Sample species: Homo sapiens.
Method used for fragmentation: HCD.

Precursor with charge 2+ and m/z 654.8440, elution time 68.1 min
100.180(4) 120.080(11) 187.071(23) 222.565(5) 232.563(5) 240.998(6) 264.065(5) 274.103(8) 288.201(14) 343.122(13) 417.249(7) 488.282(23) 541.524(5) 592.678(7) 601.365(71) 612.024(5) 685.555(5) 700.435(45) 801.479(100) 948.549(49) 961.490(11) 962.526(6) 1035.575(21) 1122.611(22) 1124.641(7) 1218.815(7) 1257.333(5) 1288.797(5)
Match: ADSSFTVLAELR
Match probability: 99%
Molecular formula: C57H93N15O20 | Monoisotopic mass: 1307.6721 Da | Mass error: +1.0 ppm | Source protein: Mucin-5B (MUC5B, Q9HC84) | Location: 456-467 | Protein's organism: Homo sapiens | Neutral mass: 1307.673 Da
Peaks accounted for:
mz,ion
288.201,y2+ +LR
417.249,y3+ +E
488.282,y4+ +A
601.365,y5+ +L
700.435,y6+ +V
801.479,y7+ +T
948.549,y8+ +F
1035.575,y9+ +S
1122.611,y10+ +S
187.071,b2+ +AD
274.103,b3+ +S
343.122,b4-H2O+
120.080,F immonium